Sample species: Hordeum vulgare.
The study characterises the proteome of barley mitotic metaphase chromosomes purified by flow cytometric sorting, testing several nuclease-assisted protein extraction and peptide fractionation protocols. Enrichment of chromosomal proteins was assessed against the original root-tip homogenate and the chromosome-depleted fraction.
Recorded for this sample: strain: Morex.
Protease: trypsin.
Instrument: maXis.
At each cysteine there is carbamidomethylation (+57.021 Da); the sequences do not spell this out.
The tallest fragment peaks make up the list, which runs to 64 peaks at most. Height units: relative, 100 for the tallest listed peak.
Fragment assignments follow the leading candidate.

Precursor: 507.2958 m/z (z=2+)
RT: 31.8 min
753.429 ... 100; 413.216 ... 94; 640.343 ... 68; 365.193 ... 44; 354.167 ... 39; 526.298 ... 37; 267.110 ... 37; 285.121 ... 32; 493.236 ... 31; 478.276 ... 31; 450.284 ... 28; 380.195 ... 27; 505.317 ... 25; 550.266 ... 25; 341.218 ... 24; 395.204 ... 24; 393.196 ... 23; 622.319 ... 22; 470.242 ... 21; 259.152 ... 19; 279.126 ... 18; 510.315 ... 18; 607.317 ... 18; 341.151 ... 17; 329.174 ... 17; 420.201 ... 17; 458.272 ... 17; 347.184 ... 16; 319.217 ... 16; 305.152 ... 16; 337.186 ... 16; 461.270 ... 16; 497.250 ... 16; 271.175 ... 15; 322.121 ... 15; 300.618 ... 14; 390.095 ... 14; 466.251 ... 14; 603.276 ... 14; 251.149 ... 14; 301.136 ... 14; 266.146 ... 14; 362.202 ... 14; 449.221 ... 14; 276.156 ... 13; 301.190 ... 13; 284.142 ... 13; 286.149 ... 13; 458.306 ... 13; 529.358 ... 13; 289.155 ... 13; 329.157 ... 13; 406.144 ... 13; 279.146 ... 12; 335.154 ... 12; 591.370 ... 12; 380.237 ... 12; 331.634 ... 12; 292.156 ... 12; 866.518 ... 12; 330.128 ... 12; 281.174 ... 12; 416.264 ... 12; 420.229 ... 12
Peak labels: 276.156 y2 +EK, 413.216 y3 +H, 526.298 y4 +I, 640.343 y5 +N, 753.429 y6 +L, 866.518 y7 +L, 395.204 y3-18, 341.218 internal LLN, 365.193 internal NIH, 380.195 internal IHE, 478.276 internal LNIH
Assignment: FLLNIHEK
Confidence: 99%
Modified residues: none; Chemical formula: C48H76N12O12; Calculated mass: 1012.5706 Da; Error: +6.4 ppm; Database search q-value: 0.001; Species: Hordeum vulgare; Measured neutral mass: 1012.577 Da; Order taken from the database: E7-K8